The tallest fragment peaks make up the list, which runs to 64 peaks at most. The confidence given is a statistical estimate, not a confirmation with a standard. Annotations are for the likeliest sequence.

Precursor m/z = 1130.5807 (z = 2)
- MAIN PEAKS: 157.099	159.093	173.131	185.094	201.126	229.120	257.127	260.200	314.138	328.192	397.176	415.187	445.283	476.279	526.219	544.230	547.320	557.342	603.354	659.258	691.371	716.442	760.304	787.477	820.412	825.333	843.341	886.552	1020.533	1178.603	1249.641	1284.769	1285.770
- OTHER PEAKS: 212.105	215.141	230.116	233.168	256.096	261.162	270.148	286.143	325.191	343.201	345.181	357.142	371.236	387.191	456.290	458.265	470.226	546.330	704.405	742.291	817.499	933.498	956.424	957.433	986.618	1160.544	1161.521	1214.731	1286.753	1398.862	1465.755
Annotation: nothing assigned
Peptide: unidentified
Neutral mass: 2259.147 Da

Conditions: Derived from Borreliella burgdorferi. Sample conditions: strain: B31; time: stationary phase; method: Q Exactive.